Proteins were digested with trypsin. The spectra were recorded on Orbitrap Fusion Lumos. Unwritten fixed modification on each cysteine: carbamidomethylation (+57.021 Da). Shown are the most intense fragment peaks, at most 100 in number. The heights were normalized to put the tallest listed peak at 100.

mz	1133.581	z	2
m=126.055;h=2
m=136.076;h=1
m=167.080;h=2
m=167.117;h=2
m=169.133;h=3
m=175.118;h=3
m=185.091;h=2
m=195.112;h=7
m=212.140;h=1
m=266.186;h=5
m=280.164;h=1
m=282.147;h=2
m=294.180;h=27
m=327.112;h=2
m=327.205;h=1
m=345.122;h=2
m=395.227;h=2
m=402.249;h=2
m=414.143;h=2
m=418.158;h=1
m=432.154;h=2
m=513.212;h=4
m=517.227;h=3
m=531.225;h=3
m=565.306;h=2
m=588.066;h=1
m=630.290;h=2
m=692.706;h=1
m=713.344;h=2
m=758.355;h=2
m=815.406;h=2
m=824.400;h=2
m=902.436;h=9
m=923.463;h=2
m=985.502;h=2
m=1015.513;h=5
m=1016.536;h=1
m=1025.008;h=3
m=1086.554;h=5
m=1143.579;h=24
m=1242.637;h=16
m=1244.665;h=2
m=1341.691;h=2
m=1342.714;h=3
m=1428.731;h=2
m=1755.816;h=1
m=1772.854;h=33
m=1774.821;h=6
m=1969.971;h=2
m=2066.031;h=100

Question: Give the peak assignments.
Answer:
136.076,Y immonium
167.080,int(SP-H2O)
167.117,int(PP-CO)
175.118,y1
185.091,int(SP)
195.112,int(PP)
280.164,b3-H2O
294.180,int(PPV)
327.112,int(PSC-H2O)
345.122,int(PSC)
395.227,b4
402.249,y3
432.154,int(PSCS)
531.225,int(PSCSV)
565.306,y4
630.290,int(PSCSVV)
815.406,y6
902.436,y7
1015.513,y8
1025.008,y19-NH3++
1086.554,y9
1143.579,y10
1242.637,y11
1341.691,y12
1428.731,y13
1755.816,y16-NH3
1772.854,y16
2066.031,y19

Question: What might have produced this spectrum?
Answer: LSPPVPSCSVVGAISSYYVQR (confidence 0.99)

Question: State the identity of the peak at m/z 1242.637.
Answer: Ion: y11. m/z: 1242.637. Corresponds to the last 11 residues (VGAISSYYVQR), charge 1+.

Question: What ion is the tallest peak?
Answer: The signal at m/z 2066.031 corresponds to y19, namely the last 19 residues (PPVPSCSVVGAISSYYVQR), charge 1+.

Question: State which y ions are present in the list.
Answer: y1, y3, y4, y6, y7, y8, y9, y10, y11, y12, y13, y16 and y19.

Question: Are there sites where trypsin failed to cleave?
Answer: None.